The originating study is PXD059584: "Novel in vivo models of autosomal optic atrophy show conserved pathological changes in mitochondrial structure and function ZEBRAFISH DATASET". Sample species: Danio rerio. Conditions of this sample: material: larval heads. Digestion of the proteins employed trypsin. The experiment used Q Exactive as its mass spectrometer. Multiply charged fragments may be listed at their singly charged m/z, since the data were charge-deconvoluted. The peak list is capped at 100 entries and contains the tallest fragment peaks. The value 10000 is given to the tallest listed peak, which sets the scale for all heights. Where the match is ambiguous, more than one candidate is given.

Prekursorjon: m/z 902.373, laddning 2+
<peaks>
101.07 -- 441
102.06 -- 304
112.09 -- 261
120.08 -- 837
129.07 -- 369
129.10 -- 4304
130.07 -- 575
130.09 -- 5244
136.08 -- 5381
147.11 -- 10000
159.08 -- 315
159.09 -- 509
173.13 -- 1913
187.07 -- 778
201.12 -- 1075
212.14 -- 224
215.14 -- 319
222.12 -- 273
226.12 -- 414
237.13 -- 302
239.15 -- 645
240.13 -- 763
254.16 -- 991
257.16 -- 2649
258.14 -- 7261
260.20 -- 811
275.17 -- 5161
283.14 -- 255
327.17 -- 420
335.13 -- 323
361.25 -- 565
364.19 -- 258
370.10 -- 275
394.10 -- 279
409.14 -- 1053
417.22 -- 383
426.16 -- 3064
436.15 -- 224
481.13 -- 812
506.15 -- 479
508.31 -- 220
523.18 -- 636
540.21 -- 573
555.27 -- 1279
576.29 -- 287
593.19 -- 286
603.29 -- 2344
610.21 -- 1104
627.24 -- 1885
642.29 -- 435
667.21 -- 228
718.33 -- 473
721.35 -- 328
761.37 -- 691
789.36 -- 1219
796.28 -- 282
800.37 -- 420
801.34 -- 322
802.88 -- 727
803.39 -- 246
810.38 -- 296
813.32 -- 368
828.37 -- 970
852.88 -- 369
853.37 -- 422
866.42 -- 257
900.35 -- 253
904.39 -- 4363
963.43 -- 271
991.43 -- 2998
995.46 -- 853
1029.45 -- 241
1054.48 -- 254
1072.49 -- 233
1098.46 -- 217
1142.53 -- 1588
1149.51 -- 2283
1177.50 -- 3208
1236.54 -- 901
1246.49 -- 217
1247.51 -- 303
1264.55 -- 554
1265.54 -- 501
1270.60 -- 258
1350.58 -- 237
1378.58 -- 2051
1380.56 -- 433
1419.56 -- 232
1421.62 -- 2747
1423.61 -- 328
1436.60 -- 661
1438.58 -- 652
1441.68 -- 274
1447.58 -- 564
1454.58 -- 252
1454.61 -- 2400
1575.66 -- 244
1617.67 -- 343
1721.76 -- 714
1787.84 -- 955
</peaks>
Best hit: GEYPRWDSWSNC(triox)QK
Estimated confidence: 90%
Formula: C77H106N22O27S | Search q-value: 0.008 | Precursor neutral mass: 1802.731 Da | Residues whose order the peaks leave open: G1-E2, P4-R5
Assignments: immonium Q 101.07 | immonium E 102.06 | immonium R-17 112.09 | y1-18 129.10 | y1-17 130.09 | immonium Y 136.08 | y1 147.11 | a2 159.08 | immonium W 159.09 | b2 187.07 | internal PR 254.16 | y2-18 257.16 | y2-17 258.14 | y2 275.17 | internal NC(triox)Q 394.10 | y3-17 409.14 | internal YPR 417.22 | y3 426.16 | internal SNC(triox)Q 481.13 | y4-17 523.18 | y4 540.21 | internal PRWD 555.27 | b5 603.29 | y5-17 610.21 | y5 627.24 | a6 761.37 | b6 789.36 | y6-17 796.28 | y6 813.32 | internal PRWDSW 828.37 | y7 900.35 | b7 904.39 | a8 963.43 | b8 991.43 | a9 1149.51 | b9 1177.50 | a10 1236.54 | b10-17 1247.51 | b10 1264.55 | a11 1350.58 | b11 1378.58 | y11-18 1436.60 | y11 1454.61 | y12 1617.67